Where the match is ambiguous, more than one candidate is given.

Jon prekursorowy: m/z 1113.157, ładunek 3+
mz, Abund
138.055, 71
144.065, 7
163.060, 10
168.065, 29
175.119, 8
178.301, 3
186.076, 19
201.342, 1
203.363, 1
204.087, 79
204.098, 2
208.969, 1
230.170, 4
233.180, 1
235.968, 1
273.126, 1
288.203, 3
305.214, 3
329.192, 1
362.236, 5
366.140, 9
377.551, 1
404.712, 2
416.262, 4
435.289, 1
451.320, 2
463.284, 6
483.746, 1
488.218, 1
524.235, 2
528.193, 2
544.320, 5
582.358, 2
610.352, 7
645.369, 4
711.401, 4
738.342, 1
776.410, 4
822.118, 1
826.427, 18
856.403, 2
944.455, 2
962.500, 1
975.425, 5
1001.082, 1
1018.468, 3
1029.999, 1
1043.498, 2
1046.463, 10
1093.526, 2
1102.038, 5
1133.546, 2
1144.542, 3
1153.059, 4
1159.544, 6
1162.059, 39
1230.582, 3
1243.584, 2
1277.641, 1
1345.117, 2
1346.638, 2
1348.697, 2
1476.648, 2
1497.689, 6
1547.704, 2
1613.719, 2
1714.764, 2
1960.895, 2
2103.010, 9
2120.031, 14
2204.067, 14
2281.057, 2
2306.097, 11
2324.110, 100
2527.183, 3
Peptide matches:
1. [+304.2071]-GTFTDC[+45.9877]ALAN[+1216.4229]MTQQIR as its M+1 isotope (90%)
Protein match: Collagen alpha-2(VI) chain (Col6a2, Q02788) | Organism: Mus musculus | Observed mass: 3336.449 Da (M+1 peak)
Fragment annotation: y1+ (175.119); y2+ (288.203); y3+ (416.262); y4+ (544.320); y5+ (645.369); y6+ (776.410); b1+ (362.236); b2+ (463.284); b3+ (610.352); b4+ (711.401); b5+ (826.427); b6+ (975.425); b7+ (1046.463); b8+ (1159.544); b9+ (1230.582); y8-NH3+ (944.455); a2+ (435.289); a3+ (582.358); a7+ (1018.468); HexNAc fragment (138.055); HexNAc fragment (144.065); HexNAc-2H2O (168.065); HexNAc-H2O (186.076); HexNAc (204.087); HexHexNAc (366.140); Hex2HexNAc (528.193); Y1++ (1162.059); Y0+ (2120.031); intact tag (305.214)

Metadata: In terms of species, the sample is from Mus musculus. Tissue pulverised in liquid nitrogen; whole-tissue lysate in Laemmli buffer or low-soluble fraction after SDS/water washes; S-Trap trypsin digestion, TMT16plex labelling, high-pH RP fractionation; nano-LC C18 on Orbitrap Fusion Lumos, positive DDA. Experimental condition: strain: C57BL/6J; genotype: wild type; mixed in run: ages 6, 15, 24 and 30 months. The digest was prepared with trypsin. These spectra were measured on Orbitrap Fusion Lumos.